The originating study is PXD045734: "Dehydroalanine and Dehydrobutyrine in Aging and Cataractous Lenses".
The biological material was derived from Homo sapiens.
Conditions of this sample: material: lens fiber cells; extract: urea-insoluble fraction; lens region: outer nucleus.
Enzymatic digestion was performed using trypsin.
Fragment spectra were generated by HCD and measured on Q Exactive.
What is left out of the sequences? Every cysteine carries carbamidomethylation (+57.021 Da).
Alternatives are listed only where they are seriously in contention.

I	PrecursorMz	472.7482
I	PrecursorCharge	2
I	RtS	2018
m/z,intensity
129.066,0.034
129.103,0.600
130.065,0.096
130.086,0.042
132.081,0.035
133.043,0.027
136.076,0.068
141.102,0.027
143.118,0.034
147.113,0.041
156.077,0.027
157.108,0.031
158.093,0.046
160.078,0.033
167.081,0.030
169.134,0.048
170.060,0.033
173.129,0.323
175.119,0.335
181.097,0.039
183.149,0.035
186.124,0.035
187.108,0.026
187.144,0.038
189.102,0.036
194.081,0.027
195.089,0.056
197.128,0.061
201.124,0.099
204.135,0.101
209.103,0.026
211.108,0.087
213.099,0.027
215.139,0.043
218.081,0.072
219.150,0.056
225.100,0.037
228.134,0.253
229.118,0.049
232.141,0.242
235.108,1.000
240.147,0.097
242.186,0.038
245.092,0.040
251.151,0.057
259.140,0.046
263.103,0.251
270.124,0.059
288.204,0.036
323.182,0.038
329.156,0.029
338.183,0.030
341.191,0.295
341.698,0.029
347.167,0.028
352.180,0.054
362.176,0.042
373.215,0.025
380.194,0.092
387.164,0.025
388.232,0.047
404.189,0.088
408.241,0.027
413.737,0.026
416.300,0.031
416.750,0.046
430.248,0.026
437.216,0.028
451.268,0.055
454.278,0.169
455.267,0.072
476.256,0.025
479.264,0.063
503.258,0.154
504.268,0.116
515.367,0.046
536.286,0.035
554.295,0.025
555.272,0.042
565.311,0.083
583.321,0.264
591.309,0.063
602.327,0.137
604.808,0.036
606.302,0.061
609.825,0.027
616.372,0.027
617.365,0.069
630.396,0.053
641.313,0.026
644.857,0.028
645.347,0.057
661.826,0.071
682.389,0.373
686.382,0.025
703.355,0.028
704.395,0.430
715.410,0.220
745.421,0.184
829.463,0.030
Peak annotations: y1+ +K (147.113); y2+ +G (204.135); y3+ +H (341.191); y4+ +I (454.278); y5+ +E (583.321); y6+ +V (682.389); y6++ (341.698); y7+ +F (829.463); b2+ +DF (263.103); b3+ +V (362.176); y1-H2O+ (129.103); y1-NH3+ (130.086); y2-H2O+ (186.124); y2-NH3+ (187.108); y3-H2O+ (323.182); y5-H2O+ (565.311); b2-H2O+ (245.092); a2+ (235.108); int. EIH (380.194); int. EIHG (437.216); int. VEIH (479.264)
Candidate: DFVEIHGK
Assignment confidence: 99%
Theoretical neutral mass: 943.4763 Da
Error: +5.8 ppm
Backbone bonds with an ion: 7 of 7
Protein match: Alpha-crystallin A chain (CRYAA, P02489)
Location: 92-99
Taxon: Homo sapiens
Precursor neutral mass: 943.482 Da
Cleavage: one end was not made by the enzyme
Order not shown by the fragments: none